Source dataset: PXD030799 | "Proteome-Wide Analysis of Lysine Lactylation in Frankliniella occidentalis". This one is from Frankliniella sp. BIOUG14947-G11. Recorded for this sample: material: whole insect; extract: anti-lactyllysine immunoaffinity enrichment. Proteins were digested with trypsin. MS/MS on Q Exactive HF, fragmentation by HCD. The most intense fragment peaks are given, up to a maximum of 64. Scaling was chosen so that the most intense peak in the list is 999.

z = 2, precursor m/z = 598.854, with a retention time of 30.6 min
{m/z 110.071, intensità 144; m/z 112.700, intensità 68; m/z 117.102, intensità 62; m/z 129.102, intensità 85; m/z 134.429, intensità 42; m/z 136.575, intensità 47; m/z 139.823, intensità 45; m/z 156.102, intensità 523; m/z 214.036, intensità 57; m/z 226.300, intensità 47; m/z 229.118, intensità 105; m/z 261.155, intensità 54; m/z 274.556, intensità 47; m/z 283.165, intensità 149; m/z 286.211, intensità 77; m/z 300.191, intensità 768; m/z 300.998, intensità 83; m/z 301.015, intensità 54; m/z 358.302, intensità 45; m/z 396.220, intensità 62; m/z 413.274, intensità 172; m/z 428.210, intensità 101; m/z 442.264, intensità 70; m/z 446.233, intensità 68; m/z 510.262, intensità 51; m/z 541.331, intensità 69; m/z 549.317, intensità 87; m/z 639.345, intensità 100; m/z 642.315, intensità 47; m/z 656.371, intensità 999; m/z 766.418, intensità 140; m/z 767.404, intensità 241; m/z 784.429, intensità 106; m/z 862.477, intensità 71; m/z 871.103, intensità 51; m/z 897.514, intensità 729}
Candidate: VK[Lactyl]LQPINANK, 0.75
Observed mass: 1195.693 Da
Fragment annotation:
{m/z 110.071, intensità 144 [unknown]; m/z 112.700, intensità 68 [unknown]; m/z 117.102, intensità 62 [unknown]; m/z 129.102, intensità 85 [y1-18]; m/z 134.429, intensità 42 [unknown]; m/z 136.575, intensità 47 [unknown]; m/z 139.823, intensità 45 [unknown]; m/z 156.102, intensità 523 [unknown]; m/z 214.036, intensità 57 [unknown]; m/z 226.300, intensità 47 [unknown]; m/z 229.118, intensità 105 [unknown]; m/z 261.155, intensità 54 [y2]; m/z 274.556, intensità 47 [unknown]; m/z 283.165, intensità 149 [b2-17]; m/z 286.211, intensità 77 [unknown]; m/z 300.191, intensità 768 [b2]; m/z 300.998, intensità 83 [unknown]; m/z 301.015, intensità 54 [unknown]; m/z 358.302, intensità 45 [unknown]; m/z 396.220, intensità 62 [internal PINA]; m/z 413.274, intensità 172 [b3]; m/z 428.210, intensità 101 [unknown]; m/z 442.264, intensità 70 [internal K[Lactyl]LQ]; m/z 446.233, intensità 68 [y4]; m/z 510.262, intensità 51 [internal PINAN]; m/z 541.331, intensità 69 [b4]; m/z 549.317, intensità 87 [y9^2+]; m/z 639.345, intensità 100 [y6-17]; m/z 642.315, intensità 47 [unknown]; m/z 656.371, intensità 999 [y6]; m/z 766.418, intensità 140 [unknown]; m/z 767.404, intensità 241 [y7-17]; m/z 784.429, intensità 106 [y7]; m/z 862.477, intensità 71 [unknown]; m/z 871.103, intensità 51 [unknown]; m/z 897.514, intensità 729 [y8]}